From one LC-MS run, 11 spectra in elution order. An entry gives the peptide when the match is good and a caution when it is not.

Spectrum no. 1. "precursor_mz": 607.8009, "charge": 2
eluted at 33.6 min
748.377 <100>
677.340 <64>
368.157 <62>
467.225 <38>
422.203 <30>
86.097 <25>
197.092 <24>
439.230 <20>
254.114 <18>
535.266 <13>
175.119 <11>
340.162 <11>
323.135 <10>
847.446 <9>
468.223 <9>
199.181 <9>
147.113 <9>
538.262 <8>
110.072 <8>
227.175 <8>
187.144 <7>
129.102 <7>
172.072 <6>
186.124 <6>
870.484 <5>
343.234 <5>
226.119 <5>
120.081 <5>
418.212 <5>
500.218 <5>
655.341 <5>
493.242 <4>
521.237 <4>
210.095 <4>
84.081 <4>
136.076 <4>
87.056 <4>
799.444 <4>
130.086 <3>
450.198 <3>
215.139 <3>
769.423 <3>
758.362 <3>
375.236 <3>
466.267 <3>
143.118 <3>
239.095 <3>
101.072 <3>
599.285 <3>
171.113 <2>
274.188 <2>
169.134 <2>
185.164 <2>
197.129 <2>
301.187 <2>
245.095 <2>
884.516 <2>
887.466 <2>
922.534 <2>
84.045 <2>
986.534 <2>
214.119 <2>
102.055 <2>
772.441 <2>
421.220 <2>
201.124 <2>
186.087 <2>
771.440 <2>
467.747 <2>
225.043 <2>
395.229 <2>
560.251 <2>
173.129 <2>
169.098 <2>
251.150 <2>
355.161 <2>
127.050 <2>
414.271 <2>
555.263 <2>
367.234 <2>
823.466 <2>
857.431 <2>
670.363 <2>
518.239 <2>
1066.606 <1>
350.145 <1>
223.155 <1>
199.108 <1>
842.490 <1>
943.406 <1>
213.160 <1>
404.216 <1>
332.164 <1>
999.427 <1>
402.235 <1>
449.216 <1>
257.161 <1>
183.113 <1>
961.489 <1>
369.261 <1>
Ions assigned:
mz,ion
87.056,imm N
143.118,internal VA-CO
169.098,a2
171.113,internal VA
172.072,internal GN
173.129,internal TV-CO
175.119,y1
183.113,internal TV-H2O
186.124,internal NV-CO
197.092,b2
201.124,internal TV
214.119,internal NV
226.119,a3
254.114,b3
257.161,y2-NH3
274.188,y2
340.162,a4
350.145,b4-H2O
368.157,b4
375.236,y3
439.230,a5
449.216,b5-H2O
450.198,b5-NH3
467.225,b5
518.239,y4-NH3
521.237,b6-NH3
535.266,y4
538.262,b6
599.285,parent-NH3(2+)
677.340,y6
748.377,y7
847.446,y8
961.489,y9
Interpretation: VN[Ammonia-loss]GNVAAAC[Carbamidomethyl]TVR
P(correct): 0.70
Also possible: other, 0.30

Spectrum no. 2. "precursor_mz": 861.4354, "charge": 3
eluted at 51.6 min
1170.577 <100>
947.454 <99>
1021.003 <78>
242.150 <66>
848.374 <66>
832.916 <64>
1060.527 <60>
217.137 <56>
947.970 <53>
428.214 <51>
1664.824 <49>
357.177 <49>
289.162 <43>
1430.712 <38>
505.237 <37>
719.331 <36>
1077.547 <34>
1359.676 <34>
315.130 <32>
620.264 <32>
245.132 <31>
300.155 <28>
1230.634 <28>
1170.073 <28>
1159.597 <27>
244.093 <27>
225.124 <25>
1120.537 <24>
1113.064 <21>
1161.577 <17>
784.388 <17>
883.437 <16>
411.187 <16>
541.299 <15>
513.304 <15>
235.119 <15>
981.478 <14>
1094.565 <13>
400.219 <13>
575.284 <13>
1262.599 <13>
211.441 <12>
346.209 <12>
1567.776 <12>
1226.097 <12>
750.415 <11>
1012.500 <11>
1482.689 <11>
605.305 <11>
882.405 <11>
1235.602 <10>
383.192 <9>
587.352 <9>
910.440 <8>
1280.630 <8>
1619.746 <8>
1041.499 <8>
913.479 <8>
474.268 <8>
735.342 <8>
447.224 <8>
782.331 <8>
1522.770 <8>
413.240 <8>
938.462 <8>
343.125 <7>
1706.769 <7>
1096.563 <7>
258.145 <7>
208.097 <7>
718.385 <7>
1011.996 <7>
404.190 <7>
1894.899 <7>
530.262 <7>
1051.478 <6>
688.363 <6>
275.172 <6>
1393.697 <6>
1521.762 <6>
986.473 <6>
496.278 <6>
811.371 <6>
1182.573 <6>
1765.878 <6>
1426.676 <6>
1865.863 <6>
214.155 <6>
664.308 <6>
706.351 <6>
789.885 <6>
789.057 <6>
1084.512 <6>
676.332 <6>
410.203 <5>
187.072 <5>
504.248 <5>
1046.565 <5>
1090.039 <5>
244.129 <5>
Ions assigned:
mz,ion
187.072,internal DA
214.155,a2
225.124,b2-NH3
235.119,internal PH
242.150,b2
244.093,internal QD
289.162,y3
300.155,internal DAL
315.130,internal QDA
357.177,b3
400.219,a4
404.190,y4
410.203,b4-H2O
411.187,b4-NH3
413.240,internal EAVL
428.214,b4
447.224,internal DALF
505.237,y5
513.304,a5
541.299,b5
605.305,internal PHAEAV
620.264,y6
676.332,b13(2+)
688.363,b6
719.331,y7
784.388,y15(2+)
832.916,y16(2+)
848.374,y8
883.437,y17(2+)
910.440,y18-NH3(2+)
938.462,y19-H2O(2+)
1011.996,y20-H2O(2+)
1012.500,y20-H2O(2+)+i
1021.003,y20(2+)
1060.527,y10
1077.547,y21(2+)
1113.064,y22(2+)
1159.597,y11
1161.577,y23-H2O(2+)
1170.577,y23(2+)
1226.097,y24-NH3(2+)
1230.634,y12
1359.676,y13
1430.712,y14
1521.762,b15
1522.770,b15+i
1567.776,y15
1664.824,y16
1765.878,y17
Interpretation: IQDALFGATPHAEAVLVEVDTDGGR via the M+1 peak
P(correct): 0.99
Share of listed intensity explained: 67% | Cleavages seen: 19 of 24

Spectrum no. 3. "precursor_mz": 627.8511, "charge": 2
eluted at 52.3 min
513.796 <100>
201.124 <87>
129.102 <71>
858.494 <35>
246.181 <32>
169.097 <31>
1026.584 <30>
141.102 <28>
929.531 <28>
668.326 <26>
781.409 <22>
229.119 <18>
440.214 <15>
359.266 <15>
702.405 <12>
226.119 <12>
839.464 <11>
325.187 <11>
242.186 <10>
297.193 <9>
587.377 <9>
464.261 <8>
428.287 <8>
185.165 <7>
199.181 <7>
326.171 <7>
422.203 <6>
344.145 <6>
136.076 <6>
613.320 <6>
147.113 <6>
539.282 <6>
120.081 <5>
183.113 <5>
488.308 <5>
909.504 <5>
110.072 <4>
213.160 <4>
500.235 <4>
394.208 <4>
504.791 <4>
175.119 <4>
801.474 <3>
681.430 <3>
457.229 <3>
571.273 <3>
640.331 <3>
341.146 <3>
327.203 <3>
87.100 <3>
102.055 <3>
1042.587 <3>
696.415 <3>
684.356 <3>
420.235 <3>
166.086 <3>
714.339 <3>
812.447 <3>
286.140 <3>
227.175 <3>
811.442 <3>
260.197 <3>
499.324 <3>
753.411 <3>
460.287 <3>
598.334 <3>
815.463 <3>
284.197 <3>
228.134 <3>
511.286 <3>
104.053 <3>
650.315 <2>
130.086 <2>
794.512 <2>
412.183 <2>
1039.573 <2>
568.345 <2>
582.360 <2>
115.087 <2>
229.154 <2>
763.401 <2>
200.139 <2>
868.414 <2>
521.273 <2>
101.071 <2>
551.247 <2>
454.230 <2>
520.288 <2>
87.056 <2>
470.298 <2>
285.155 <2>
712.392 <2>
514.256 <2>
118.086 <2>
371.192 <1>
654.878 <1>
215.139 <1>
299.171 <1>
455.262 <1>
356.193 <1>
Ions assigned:
mz,ion
102.055,imm E
118.086,y1
141.102,internal PA-CO
169.097,internal PA
201.124,a2
226.119,internal PAG
228.134,internal AGV
229.119,b2
229.154,y2-NH3
242.186,internal IK
246.181,y2
325.187,internal PAGV
326.171,b3
344.145,internal DVE
359.266,y3
371.192,internal GVDV
440.214,internal PAGVD
454.230,b5
457.229,internal DVEI
470.298,y4-H2O
488.308,y4
504.791,y10-H2O(2+)
513.796,y10(2+)
539.282,internal PAGVDV
587.377,y5
640.331,a7
650.315,b7-H2O
668.326,b7
702.405,y6
801.474,y7
858.494,y8
929.531,y9
1026.584,y10
Interpretation: DLPAGVDVEIKV
P(correct): 0.99
Share of listed intensity explained: 64% | Cleavages seen: 10 of 11 | Cleavage: one end was not made by the enzyme

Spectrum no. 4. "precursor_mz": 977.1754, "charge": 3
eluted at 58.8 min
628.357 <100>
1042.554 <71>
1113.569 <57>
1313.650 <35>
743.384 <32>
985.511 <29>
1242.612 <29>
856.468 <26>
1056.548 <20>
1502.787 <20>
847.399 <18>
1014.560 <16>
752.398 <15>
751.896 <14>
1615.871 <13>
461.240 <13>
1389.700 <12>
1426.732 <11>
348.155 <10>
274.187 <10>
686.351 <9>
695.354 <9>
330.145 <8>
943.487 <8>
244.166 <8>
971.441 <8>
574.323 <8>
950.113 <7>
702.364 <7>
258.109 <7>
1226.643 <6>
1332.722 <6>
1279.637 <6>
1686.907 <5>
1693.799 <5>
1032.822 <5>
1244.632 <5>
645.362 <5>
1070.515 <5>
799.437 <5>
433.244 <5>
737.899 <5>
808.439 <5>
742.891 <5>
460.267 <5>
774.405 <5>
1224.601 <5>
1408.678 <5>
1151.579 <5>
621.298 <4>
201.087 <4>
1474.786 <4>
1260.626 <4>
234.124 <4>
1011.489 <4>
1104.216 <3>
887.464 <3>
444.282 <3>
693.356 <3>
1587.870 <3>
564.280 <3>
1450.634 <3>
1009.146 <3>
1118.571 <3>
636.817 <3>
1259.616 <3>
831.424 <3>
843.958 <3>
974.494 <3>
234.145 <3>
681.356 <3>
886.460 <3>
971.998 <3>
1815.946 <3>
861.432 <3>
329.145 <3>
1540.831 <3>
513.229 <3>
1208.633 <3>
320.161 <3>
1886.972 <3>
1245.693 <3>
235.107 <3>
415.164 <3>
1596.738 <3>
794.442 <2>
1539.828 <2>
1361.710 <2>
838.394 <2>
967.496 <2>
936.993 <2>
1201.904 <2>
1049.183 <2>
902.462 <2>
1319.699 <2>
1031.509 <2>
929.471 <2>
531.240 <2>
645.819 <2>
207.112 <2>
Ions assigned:
mz,ion
201.087,internal AE
258.109,internal AEG
274.187,y2
329.145,internal AEGA
330.145,internal PSY-H2O
348.155,internal PSY
460.267,y3
461.240,internal PSYL
574.323,internal PSYLI
628.357,y5
645.362,internal PSYLIA
686.351,b13-H2O(2+)
695.354,b13(2+)
742.891,b14-H2O(2+)
743.384,y6
751.896,b14(2+)
752.398,b14(2+)+i
799.437,b7
808.439,b15(2+)
843.958,b16(2+)
856.468,y7
886.460,b8
887.464,b8+i
936.993,b18(2+)
943.487,b9
967.496,y8-H2O
985.511,y8
1014.560,a10
1042.554,b10
1056.548,y9
1113.569,y10
1208.633,b12-H2O
1224.601,y11-H2O
1226.643,b12
1242.612,y11
1313.650,y12
1361.710,a13
1389.700,b13
1426.732,y13
1474.786,a14
1502.787,b14
1539.828,y14
1540.831,y14+i
1587.870,a15
1615.871,b15
1686.907,b16
1815.946,b17
1886.972,y17
Interpretation: LREIGTESGVPSYLIAEGAELDPAWVR via the M+1 peak
P(correct): 0.99
Share of listed intensity explained: 76% | Cleavages seen: 17 of 26

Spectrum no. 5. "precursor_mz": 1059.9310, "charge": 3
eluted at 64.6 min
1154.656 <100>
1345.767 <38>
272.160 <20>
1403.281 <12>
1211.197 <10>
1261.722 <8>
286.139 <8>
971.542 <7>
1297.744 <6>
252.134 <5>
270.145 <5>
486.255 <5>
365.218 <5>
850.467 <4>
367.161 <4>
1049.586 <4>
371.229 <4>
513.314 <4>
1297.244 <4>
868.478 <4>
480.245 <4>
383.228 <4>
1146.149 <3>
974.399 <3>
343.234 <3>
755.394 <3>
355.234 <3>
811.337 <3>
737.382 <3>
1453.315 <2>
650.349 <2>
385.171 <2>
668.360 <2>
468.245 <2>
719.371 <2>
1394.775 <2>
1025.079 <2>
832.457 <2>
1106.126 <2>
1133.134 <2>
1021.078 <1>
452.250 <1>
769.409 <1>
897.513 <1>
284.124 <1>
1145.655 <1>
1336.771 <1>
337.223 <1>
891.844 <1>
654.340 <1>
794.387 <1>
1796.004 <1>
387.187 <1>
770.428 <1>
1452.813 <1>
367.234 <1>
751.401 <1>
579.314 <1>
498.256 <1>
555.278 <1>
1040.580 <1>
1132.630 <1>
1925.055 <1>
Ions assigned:
mz,ion
252.134,internal PAT-H2O
270.145,internal PAT
272.160,b3
284.124,internal DPA
286.139,internal AVD
343.234,a4
367.234,internal PLGV
371.229,b4
383.228,internal PATI
385.171,internal DPAT
468.245,b5-H2O
486.255,b5
513.314,y4
654.340,b7
737.382,b8-H2O
755.394,b8
850.467,b9-H2O
868.478,b9
971.542,y17(2+)
1021.078,y18(2+)
1040.580,y9
1049.586,y19(2+)
1106.126,y20(2+)
1145.655,y21-H2O(2+)
1146.149,y21-NH3(2+)
1154.656,y21(2+)
1211.197,y22(2+)
1261.722,y23(2+)
1297.244,y24(2+)
1297.744,y24(2+)+i
1336.771,y25-H2O(2+)
1345.767,y25(2+)
1394.775,y26-NH3(2+)
1403.281,y26(2+)
1452.813,y27(2+)
1453.315,y27(2+)+i
1925.055,y17-NH3
Interpretation: SIAVDPATIPLGVPVFLSTTRPLSTEPIQR via the M+2 peak
P(correct): 0.90
Share of listed intensity explained: 85% | Cleavages seen: 13 of 29

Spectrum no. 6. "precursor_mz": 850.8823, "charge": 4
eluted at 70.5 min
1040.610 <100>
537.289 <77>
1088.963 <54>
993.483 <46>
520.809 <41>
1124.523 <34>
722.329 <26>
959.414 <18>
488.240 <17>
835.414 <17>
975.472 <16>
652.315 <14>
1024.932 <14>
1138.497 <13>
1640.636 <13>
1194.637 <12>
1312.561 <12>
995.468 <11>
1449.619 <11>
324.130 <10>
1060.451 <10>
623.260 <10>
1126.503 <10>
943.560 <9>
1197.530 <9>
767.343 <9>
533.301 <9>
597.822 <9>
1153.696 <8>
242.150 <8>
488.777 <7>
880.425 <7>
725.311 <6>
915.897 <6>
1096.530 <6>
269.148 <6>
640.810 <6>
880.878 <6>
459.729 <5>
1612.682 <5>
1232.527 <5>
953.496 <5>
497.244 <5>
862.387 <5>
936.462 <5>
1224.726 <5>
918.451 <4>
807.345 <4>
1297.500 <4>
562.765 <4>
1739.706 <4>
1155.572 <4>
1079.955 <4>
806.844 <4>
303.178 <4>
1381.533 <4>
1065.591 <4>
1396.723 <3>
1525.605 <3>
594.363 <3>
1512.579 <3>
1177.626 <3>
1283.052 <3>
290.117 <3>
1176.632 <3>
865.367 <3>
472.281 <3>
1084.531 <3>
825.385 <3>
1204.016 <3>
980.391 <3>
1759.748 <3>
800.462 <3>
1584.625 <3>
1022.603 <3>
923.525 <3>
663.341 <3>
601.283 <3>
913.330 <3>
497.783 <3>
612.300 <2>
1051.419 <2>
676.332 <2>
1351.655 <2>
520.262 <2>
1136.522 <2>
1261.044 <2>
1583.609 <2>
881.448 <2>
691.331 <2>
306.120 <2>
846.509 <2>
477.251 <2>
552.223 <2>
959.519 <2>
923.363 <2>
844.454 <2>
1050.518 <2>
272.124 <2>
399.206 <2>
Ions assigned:
mz,ion
269.148,y4(2+)
290.117,internal TGM
303.178,y2
306.120,b3-H2O
324.130,b3
399.206,internal PMAV
459.729,b9-H2O(2+)
488.240,b10-H2O(2+)
497.244,b10(2+)
520.262,y4-NH3
537.289,y4
552.223,b5
562.765,b11(2+)
612.300,b12(2+)
623.260,b6
640.810,b13(2+)
652.315,y5
676.332,b14(2+)
722.329,b7
725.311,y12(2+)
767.343,y6
806.844,y13(2+)
807.345,y13(2+)+i
835.414,b8
880.425,y7
915.897,y15(2+)
918.451,b9-H2O
936.462,b9
959.414,y16(2+)
975.472,b10-H2O
993.483,b10
1024.932,y17(2+)
1060.451,y18(2+)
1079.955,y19-H2O(2+)
1088.963,y19(2+)
1096.530,a11
1124.523,b11
1126.503,y9
1138.497,y20(2+)
1197.530,y10
1204.016,y21(2+)
1232.527,y22(2+)
1283.052,y23(2+)
1312.561,y11
1351.655,b14
1449.619,y12
1612.682,y13
1759.748,y14
Interpretation: DAHPMAVLTGMVGAMSAFYHDAMDIDDPHQR via the M+1 peak
P(correct): 0.99
Share of listed intensity explained: 61% | Cleavages seen: 24 of 30

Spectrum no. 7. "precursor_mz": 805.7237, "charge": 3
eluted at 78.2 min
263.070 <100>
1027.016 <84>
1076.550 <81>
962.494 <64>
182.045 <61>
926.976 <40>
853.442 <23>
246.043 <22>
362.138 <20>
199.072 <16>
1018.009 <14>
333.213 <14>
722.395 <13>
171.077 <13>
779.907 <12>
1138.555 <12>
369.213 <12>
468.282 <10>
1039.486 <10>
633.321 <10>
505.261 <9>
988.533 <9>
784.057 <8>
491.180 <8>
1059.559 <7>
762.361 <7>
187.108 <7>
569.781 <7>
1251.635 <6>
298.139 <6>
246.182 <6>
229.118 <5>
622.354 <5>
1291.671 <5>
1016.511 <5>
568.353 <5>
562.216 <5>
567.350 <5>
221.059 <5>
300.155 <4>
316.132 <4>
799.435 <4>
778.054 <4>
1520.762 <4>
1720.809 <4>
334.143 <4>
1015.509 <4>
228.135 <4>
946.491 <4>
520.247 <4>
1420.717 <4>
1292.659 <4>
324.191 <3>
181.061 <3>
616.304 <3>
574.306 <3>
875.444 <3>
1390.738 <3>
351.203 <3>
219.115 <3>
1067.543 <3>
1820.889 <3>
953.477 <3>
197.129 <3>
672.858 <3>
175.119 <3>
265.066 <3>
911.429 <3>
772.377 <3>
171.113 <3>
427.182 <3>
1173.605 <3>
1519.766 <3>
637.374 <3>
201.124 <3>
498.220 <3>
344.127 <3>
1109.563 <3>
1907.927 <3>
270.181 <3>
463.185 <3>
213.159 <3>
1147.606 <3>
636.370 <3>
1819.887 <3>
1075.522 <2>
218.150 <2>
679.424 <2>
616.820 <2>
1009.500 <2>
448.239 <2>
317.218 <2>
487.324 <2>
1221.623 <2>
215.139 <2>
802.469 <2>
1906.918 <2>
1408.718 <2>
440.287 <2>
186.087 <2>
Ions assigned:
mz,ion
186.087,internal QG
187.108,internal SV
199.072,b2-CH4SO
201.124,internal VE-CO
213.159,internal VI
219.115,internal AF
229.118,internal VE
246.182,y2
263.070,b2
298.139,b3-CH4SO
300.155,internal VEA
333.213,y3
334.143,a3
344.127,b3-H2O
362.138,b3
427.182,b4-CH4SO
448.239,y4
463.185,a4
491.180,b4
498.220,b5-CH4SO
505.261,y5
562.216,b5
633.321,y6
672.858,y12(2+)
722.395,y13(2+)
762.361,y7
779.907,y14(2+)
784.057,parent-CH4SO(3+)
853.442,y15(2+)
875.444,y8
926.976,y16(2+)
946.491,y9
962.494,y17(2+)
1018.009,y18-H2O(2+)
1027.016,y18(2+)
1067.543,y19-H2O(2+)
1075.522,y10
1076.550,y19(2+)
Interpretation: DM[Oxidation]VEAFFDVIREALEQGDSVK via the M+1 peak
P(correct): 0.99
Share of listed intensity explained: 65% | Cleavages seen: 17 of 20

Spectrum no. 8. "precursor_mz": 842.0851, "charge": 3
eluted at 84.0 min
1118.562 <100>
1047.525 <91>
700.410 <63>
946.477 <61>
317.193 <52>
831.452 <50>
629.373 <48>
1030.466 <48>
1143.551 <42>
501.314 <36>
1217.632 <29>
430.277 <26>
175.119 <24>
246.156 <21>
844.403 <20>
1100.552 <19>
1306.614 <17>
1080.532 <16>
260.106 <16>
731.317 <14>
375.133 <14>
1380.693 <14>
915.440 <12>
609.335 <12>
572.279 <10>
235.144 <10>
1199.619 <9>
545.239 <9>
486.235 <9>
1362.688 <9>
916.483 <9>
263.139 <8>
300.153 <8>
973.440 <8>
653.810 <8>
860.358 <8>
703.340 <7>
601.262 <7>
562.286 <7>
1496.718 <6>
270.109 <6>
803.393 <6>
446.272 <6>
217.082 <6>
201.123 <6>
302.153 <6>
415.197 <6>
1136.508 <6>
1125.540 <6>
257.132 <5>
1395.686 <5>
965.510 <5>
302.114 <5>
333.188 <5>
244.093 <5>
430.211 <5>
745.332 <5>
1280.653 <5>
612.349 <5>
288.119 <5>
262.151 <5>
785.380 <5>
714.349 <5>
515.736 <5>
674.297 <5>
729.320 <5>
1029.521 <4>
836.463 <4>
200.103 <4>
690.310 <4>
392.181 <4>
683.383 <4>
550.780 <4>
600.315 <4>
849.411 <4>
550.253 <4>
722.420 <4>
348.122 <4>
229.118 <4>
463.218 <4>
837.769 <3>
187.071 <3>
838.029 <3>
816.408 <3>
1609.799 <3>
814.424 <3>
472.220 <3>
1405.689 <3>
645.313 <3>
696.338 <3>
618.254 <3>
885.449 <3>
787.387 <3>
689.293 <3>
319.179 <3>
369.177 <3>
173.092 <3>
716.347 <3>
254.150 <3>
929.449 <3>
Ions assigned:
mz,ion
173.092,internal AT
175.119,y1
187.071,internal AD
200.103,internal AQ
201.123,internal DI-CO
217.082,internal TD
229.118,internal DI
235.144,internal YV-CO
244.093,internal QD
246.156,y2
260.106,internal MQ
263.139,internal YV
270.109,internal ATD-H2O
288.119,internal ATD
300.153,internal LAD
302.114,internal DW
302.153,b3
317.193,y3
348.122,internal TDM
375.133,internal MQD
392.181,internal DIY
415.197,internal DWL
430.211,b4
430.277,y4
463.218,internal ADIY
486.235,internal DWLA
501.314,y5
545.239,b5
550.780,y11-H2O(2+)
600.315,y12-H2O(2+)
612.349,y6-NH3
629.373,y6
683.383,y7-NH3
700.410,y7
731.317,b6
814.424,y8-NH3
816.408,a7
831.452,y8
844.403,b7
915.440,b8
929.449,y9-NH3
946.477,y9
1029.521,y10-H2O
1030.466,b9
1047.525,y10
1100.552,y11-H2O
1118.562,y11
1125.540,b10-H2O
1143.551,b10
1199.619,y12-H2O
1217.632,y12
1306.614,b11
1362.688,y13-H2O
1380.693,y13
1405.689,b12
Interpretation: AVMQDWLADIYVATDMAQALAAR via the M+1 peak
P(correct): 0.99
Share of listed intensity explained: 81% | Cleavages seen: 20 of 22

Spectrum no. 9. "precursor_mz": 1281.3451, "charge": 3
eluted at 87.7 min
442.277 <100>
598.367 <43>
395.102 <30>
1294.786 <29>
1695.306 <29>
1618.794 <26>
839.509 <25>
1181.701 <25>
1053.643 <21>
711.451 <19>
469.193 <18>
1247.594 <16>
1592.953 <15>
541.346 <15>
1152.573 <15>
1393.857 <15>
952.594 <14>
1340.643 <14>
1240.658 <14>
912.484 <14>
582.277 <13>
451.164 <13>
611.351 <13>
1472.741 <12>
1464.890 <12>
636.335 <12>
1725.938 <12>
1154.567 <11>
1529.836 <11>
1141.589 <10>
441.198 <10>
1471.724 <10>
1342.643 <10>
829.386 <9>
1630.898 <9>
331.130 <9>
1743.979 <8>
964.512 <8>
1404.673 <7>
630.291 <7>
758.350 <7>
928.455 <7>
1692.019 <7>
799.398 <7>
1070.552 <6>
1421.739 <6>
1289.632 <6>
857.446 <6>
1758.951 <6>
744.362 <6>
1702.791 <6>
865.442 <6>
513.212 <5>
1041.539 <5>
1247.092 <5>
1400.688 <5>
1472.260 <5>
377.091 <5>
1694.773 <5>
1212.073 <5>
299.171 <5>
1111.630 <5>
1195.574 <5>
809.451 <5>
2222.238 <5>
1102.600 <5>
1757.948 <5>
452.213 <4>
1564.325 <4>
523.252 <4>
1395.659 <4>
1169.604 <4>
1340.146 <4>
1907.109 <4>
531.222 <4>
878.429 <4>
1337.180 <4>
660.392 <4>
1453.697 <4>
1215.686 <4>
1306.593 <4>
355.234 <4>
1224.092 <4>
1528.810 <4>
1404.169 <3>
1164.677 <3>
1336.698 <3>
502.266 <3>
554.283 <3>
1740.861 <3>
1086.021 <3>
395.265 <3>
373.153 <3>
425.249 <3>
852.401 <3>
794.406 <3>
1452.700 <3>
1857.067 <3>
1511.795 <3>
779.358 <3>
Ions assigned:
mz,ion
299.171,internal AVQ
355.234,internal IQL
373.153,internal PSMG
425.249,y4-NH3
442.277,y4
452.213,internal PQPE
502.266,b4
523.252,internal PQPEA
531.222,internal PSMGSA
541.346,y5
598.367,y6
636.335,internal PQPEAI
711.451,y7
799.398,b7
839.509,y8
912.484,b8
952.594,y9
1053.643,y10
1070.552,b10
1111.630,y22(2+)
1141.589,b11
1164.677,y11-NH3
1181.701,y11
1240.658,b12
1294.786,y12
1393.857,y13
1400.688,b13
1464.890,y14
1471.724,b14
1592.953,y15
1618.794,b15
1692.019,y16
1907.109,y19
2222.238,y22
Interpretation: LYPQPEAISAAVC[Carbamidomethyl]AFPSMGSAVQAVIQTIQLGVPVAR via the M+2 peak
P(correct): 0.99
Share of listed intensity explained: 51% | Cleavages seen: 23 of 36

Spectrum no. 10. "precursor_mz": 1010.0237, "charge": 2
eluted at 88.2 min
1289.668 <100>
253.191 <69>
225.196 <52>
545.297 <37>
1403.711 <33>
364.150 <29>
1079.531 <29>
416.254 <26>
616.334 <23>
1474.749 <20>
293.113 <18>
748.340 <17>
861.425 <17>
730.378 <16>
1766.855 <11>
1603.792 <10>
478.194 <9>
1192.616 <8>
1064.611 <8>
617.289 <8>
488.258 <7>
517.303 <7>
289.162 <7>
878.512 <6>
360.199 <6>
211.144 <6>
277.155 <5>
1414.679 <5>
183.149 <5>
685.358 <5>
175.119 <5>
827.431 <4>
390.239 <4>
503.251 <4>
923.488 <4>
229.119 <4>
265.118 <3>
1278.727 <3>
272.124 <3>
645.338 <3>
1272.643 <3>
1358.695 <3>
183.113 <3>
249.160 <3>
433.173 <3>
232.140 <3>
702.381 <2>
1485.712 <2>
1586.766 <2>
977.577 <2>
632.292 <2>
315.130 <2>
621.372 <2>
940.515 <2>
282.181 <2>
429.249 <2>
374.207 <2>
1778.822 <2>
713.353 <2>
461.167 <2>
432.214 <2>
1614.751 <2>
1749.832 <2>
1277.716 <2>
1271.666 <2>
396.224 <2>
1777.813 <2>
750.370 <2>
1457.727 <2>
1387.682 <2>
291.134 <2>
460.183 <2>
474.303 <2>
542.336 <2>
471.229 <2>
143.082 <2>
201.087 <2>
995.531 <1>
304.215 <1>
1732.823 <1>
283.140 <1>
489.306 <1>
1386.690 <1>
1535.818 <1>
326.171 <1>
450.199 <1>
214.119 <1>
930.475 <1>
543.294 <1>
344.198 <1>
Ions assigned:
mz,ion
175.119,y1
183.149,internal PI-CO
201.087,internal EA
211.144,internal PI
225.196,a2
232.140,y2
249.160,internal LY-CO
253.191,b2
265.118,internal YE-CO
277.155,internal LY
282.181,internal PIA
283.140,internal ANP
289.162,y3
293.113,internal YE
315.130,internal EAN
360.199,y4
364.150,internal YEA
396.224,internal ANPI
416.254,b3
429.249,internal PIAF
460.183,internal MEQA
471.229,y5-NH3
478.194,internal YEAN
488.258,y5
517.303,a4
542.336,internal PIAFL
545.297,b4
616.334,b5
645.338,y12(2+)
702.381,a6
713.353,b6-NH3
730.378,b6
748.340,y7
827.431,b7
861.425,y8
923.488,b8-NH3
940.515,b8
1079.531,y10
1192.616,y11
1271.666,y12-H2O
1272.643,y12-NH3
1289.668,y12
1386.690,y13-NH3
1387.682,y13-NH3+i
1403.711,y13
1457.727,y14-NH3
1474.749,y14
1586.766,y15-NH3
1603.792,y15
1749.832,y16-NH3
1766.855,y16
Interpretation: [Delta:H(2)C(2)]-LLYEANPIAFLMEQAGGR
P(correct): 0.90
Share of listed intensity explained: 86% | Cleavages seen: 14 of 17

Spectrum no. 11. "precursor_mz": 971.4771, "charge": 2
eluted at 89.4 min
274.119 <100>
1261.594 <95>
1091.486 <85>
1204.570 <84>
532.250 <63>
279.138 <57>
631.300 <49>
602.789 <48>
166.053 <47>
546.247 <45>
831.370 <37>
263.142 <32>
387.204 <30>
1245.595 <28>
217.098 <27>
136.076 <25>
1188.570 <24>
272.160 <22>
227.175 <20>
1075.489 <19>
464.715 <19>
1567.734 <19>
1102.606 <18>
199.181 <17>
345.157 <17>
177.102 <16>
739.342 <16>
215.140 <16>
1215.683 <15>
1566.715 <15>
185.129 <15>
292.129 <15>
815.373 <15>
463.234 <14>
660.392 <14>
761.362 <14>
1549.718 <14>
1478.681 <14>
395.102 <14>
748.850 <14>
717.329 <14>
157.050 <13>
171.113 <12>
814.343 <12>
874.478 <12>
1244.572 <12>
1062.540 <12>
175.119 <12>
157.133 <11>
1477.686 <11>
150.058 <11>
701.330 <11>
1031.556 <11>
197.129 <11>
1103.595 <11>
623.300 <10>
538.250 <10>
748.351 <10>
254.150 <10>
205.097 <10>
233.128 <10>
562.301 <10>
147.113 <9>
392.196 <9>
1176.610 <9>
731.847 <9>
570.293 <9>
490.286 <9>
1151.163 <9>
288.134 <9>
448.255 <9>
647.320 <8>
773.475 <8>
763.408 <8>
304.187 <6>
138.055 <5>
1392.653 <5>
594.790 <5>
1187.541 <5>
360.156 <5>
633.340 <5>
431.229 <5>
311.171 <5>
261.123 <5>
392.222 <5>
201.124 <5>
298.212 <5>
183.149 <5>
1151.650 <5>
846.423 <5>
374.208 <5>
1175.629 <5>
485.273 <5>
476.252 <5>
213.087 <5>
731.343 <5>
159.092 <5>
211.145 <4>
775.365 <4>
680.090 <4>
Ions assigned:
mz,ion
136.076,imm Y
150.058,y1
254.150,internal SAL-H2O
263.142,y2
272.160,internal SAL
274.119,internal GFS-H2O
292.129,internal GFS
298.212,internal ALL
360.156,b3
374.208,internal PYL
431.229,internal PYLG
570.293,b5
717.329,b6
814.343,b7-NH3
831.370,b7
1091.486,b9
1187.541,b10-NH3
1204.570,b10
1244.572,b11-NH3
1261.594,b11
1477.686,b13-H2O
1478.681,b13-H2O+i
Interpretation: FPDPLM[Oxidation]NPYLGFSALLM
P(correct): 0.80
Also possible: FPDPLMNPYLGFSALLM[Oxidation], 0.15
Localization is not certain.

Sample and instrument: The sample was sourced from Cupriavidus necator H16. The sample: strain: H16 (DSM 428); genome: GCA_000009285.2; material: whole cells; setting: chemostat steady state; medium: minimal medium, ammonium limitation (fructose carbon source); dilution rate: 0.25 per hour. Enzyme used for proteolysis: trypsin. Measured on Q Exactive HF (HCD).